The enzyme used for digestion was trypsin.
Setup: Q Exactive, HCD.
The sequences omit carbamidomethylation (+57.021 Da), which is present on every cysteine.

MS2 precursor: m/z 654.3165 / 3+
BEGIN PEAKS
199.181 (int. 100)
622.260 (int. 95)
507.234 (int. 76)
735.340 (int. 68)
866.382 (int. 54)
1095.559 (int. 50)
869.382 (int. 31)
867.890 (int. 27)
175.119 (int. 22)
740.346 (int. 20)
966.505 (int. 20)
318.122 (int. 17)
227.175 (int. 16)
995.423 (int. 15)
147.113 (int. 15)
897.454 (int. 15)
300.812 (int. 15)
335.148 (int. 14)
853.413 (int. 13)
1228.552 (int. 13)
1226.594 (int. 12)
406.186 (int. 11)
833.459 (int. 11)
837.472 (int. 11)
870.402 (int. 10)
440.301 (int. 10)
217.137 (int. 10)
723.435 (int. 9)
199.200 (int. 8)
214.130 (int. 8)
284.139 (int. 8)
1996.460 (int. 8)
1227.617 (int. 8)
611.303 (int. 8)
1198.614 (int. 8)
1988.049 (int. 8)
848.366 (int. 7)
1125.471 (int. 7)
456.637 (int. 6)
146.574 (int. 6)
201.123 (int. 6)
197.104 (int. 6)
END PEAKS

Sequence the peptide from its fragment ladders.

Precursor: m/z 654.3165; charge: 3+; neutral mass: 1959.928 Da.

y ions, from the C-terminus, starting at water plus a proton (19.018):
y1 175.119: +156.101 = R
y2 335.148: +160.029 = C(+57.02)
y3 406.186: +71.038 = A
y4 507.234: +101.048 = T
y5 622.260: +115.026 = D
y6 735.340: +113.080 = L/I
y7 866.382: +131.042 = M
y8 995.423: +129.041 = E
Last y ion to MH+: 965.51 = a gap, left open

b ions: N-terminus first, starting mass one proton (1.007):
b2 227.175: +226.168 = tentatively L/I + L/I
b4 440.301: +213.126 = a gap that could be G + R, or N + V
b6 723.435: +283.134 = a gap that could be P + W
b7 837.472: +114.037 = N
b8 966.505: +129.033 = E
b9 1095.559: +129.054 = E
b10 1226.594: +131.035 = M

The steps fix [gap 226.168][gap 213.126][gap 283.134]NEEMLDTACR, where a mass stands for residues that they leave open. Read L as L or I.

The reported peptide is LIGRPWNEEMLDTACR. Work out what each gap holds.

226.168: LI, 226.168 by calculation
213.126: GR, 213.123 by calculation
283.134: PW, 283.132 by calculation
The peptide's calculated mass is 1959.930 Da.

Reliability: 99%
Assignments: y1 = 175.119, a2 = 199.181, int. GR = 214.130, b2 = 227.175, int. PW = 284.139, y2-NH3 = 318.122, y2 = 335.148, y3 = 406.186, b4 = 440.301, y4 = 507.234, y5 = 622.260, b6 = 723.435, y6 = 735.340, b7 = 837.472, y7-H2O = 848.366, y7 = 866.382, y14++ = 867.890, b8 = 966.505, y8 = 995.423, b9 = 1095.559, b10 = 1226.594